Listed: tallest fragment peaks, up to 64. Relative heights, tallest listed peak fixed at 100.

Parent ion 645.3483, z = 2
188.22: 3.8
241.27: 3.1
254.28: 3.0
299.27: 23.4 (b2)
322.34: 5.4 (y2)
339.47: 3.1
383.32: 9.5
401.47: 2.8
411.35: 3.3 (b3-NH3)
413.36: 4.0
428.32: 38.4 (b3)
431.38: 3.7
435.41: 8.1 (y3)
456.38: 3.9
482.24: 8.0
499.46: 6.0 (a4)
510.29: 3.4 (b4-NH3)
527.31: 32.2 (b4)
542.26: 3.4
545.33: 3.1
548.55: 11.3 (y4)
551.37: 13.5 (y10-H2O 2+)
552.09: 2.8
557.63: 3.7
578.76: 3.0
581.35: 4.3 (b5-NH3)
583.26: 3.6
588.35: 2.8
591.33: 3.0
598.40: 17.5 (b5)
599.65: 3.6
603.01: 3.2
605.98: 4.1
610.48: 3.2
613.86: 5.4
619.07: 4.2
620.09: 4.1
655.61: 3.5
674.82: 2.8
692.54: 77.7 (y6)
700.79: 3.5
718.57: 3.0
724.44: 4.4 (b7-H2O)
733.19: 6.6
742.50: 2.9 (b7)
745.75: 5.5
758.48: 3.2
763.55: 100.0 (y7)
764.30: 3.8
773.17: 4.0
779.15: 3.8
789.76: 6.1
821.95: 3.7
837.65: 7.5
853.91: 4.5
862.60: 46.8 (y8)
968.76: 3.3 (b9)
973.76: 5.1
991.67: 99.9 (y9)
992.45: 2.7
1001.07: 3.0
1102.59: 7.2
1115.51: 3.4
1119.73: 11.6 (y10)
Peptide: [Carbamidomethyl]-IQEVAGSLIFR (confidence 0.70); alternatively none of these (confidence 0.30)
Measured neutral mass: 1288.682 Da

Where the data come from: Biological source: Homo sapiens. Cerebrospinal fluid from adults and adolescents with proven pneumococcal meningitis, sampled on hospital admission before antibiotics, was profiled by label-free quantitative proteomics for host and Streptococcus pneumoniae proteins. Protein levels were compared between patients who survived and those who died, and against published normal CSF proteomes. Conditions of this sample: material: cerebrospinal fluid; clinical group: pneumococcal meningitis; time: hospital admission, before antibiotics. enzyme=trypsin. Acquisition details: instrument LTQ Orbitrap, fragmentation CID. Low-resolution MS/MS; allow 0.5 m/z on fragment masses.